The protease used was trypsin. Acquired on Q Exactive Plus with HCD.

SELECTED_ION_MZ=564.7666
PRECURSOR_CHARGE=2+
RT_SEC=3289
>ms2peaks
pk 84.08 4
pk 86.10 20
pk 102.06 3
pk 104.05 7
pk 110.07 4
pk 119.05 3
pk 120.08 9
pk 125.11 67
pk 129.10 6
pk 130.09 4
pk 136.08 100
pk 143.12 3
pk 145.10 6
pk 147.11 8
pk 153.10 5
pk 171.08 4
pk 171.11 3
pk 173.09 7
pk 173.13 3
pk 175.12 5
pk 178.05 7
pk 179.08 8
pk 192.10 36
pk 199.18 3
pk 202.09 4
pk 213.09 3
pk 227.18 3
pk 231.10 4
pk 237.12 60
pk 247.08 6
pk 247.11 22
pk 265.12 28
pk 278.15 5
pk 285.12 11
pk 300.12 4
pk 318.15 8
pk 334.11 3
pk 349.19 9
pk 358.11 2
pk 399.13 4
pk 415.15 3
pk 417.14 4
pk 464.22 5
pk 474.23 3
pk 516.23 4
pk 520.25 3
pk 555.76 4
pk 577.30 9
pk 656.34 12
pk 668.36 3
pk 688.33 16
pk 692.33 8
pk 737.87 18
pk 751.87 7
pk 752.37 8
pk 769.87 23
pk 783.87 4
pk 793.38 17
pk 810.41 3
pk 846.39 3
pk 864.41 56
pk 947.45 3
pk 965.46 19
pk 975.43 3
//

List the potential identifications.
YTATDLDAMK
Probability: 99%

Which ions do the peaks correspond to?
immonium Y (136.08); a2 (237.12); y8 (864.41); b2 (265.12); b2-18 (247.11); immonium L/I (86.10); y9 (965.46); y7 (793.38); y3 (349.19); y5 (577.30); b3-18 (318.15); y6 (692.33); y1 (147.11); immonium M (104.05); int TA (173.09); y1-18 (129.10); int TA-28 (145.10); y4 (464.22); y2 (278.15); immonium K-17 (84.08); precursor-18^2+ (555.76); y1-17 (130.09); y9-18^2+ (474.23); y9-18 (947.45)

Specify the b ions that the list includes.
b2.

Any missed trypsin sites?
None.

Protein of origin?
Rpn-6.1 (WBGene00206285, A0A2A6BB37, Pristionchus pacificus), residues 274 to 283.